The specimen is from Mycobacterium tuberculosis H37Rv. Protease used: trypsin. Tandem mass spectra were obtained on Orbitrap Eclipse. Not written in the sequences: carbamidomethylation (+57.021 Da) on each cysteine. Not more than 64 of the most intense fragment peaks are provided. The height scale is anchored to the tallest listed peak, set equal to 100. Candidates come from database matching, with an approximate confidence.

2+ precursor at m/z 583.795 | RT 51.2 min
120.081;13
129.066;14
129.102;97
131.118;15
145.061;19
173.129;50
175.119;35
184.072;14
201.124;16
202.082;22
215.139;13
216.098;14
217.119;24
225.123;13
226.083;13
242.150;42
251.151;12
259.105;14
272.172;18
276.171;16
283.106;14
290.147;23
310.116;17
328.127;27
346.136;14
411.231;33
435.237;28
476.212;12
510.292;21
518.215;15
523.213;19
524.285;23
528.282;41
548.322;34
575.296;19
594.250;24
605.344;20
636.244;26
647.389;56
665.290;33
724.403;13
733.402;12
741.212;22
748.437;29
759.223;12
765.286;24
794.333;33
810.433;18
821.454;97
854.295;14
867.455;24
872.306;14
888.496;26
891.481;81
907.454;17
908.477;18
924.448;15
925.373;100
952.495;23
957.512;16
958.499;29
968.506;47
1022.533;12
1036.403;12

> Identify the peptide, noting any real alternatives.
- SGGGSPTVHIGPT (confidence 0.99)

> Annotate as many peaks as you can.
821.45 is y8, 548.32 is internal-PTVHI, 411.23 is y8²⁺, 435.24 is internal-PTVH, 328.13 is b5-H2O, 217.12 is y2, 524.29 is y5, 202.08 is b3, 605.34 is y6-H2O, 145.06 is b2, 346.14 is b5, 259.11 is b4, 184.07 is b3-H2O, 724.40 is y7, 1022.53 is y11

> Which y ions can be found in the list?
y2, y5, y7, y8 and y11.

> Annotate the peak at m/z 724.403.
m/z 724.403 represents y7, namely the last 7 residues (TVHIGPT), charge 1+.

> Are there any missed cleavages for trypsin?
There are none.